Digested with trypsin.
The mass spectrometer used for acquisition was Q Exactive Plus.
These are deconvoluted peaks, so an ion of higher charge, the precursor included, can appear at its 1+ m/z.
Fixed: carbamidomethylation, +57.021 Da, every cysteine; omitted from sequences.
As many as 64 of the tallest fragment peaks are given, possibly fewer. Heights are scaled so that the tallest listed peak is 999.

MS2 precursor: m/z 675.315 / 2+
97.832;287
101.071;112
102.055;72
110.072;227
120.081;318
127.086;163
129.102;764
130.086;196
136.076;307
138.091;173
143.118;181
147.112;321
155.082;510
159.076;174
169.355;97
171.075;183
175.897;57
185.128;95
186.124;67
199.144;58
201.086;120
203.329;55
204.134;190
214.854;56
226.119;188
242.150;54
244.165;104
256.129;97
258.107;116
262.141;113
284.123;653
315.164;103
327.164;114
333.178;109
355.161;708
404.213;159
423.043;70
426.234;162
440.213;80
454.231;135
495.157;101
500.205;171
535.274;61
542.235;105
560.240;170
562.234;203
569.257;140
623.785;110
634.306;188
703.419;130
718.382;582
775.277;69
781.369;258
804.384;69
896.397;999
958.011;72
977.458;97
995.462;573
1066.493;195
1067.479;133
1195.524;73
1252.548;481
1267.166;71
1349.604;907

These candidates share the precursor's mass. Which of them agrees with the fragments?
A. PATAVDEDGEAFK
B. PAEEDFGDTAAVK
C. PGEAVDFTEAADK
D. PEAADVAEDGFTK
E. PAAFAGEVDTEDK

Option: C; peptide: PGEAVDFTEAADK.

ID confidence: near certain
Peaks accounted for: 896.397 is y8, 129.102 is y1-H2O, 355.161 is b4, 284.123 is b3, 995.462 is y9, 155.082 is b2, 1252.548 is y12, 147.112 is y1, 120.081 is imm(F), 781.369 is y7, 130.086 is y1-NH3, 1066.493 is y10, 634.306 is y6, 127.086 is a2, 426.234 is a5, 404.213 is y4, 569.257 is b6, 454.231 is b5, 201.086 is int. EA, 258.107 is int. GEA, 327.164 is a4, 262.141 is y2, 333.178 is y3, 315.164 is y3-H2O, 256.129 is a3, 977.458 is y9-H2O, 102.055 is imm(E)